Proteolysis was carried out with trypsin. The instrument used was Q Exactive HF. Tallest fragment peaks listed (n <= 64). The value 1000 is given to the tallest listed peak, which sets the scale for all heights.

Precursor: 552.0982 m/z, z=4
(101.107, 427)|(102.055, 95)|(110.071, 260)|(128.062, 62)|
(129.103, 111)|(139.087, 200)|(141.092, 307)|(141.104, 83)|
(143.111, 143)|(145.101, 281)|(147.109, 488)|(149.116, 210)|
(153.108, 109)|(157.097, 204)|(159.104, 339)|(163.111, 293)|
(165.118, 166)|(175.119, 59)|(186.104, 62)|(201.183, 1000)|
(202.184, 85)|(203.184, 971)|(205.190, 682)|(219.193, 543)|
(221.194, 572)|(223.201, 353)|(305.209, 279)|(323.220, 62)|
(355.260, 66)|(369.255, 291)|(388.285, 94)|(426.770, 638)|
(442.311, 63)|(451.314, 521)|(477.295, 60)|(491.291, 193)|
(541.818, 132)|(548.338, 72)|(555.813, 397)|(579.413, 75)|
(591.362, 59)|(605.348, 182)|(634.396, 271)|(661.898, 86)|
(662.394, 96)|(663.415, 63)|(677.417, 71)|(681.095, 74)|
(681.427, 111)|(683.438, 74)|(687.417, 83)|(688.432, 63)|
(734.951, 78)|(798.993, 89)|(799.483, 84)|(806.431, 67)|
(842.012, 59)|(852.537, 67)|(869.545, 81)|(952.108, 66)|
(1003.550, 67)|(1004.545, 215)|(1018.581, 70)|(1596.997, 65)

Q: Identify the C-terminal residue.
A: Lysine, symbol K.

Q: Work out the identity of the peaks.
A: 451.314 (y1), 442.311 (y2^2), 734.951 (y7^2), 369.255 (b1^2), 852.537 (b2), 426.770 (b2^2), 491.291 (b3^2), 555.813 (b4^2), 605.348 (b5^2), 661.898 (b6^2), 869.545 (b7-NH3^2), 102.055 (Imm-E), 305.209 (cleaved tag), 662.394 (b6^2 M+1)

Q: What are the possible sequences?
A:
* (+304.21)-K(+304.21)DEEVLK(+304.21)K(+304.21): confident

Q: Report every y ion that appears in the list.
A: y1, y2 and y7.